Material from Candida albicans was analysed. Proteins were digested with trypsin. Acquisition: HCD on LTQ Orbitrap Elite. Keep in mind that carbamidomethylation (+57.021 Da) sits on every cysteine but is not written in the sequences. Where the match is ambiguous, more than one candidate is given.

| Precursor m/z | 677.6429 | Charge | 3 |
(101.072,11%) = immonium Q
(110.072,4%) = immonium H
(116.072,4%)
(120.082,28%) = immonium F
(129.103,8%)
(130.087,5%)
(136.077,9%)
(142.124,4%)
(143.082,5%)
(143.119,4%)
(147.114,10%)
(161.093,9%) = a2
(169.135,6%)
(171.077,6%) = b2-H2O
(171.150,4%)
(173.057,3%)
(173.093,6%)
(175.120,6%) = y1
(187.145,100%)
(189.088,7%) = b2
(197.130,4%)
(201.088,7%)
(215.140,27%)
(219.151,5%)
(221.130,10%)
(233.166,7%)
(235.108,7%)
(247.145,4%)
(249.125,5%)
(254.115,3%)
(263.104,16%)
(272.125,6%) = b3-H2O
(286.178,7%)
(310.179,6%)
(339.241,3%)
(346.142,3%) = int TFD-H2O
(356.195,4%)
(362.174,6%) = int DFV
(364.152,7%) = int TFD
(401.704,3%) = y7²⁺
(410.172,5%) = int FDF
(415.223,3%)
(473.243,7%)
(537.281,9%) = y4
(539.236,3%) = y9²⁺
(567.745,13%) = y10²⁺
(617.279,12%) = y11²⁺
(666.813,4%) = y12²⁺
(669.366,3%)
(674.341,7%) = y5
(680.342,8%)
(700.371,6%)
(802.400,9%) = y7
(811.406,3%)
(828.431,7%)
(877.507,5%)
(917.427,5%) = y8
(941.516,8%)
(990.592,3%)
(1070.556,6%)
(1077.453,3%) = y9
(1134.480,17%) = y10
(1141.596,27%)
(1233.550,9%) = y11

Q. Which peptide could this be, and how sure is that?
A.
#1 TSTFDFVVGCDGAHSQFR (99%)
Another precursor seems to contribute: TIAELQNLYYK (2+, m/z 678.37): y1 147.114, b2 215.140, b3 286.178, y2 310.179, b4 415.223, y3 473.243, y5 700.371, y6 828.431, y7 941.516, y8 1070.556, y9 1141.596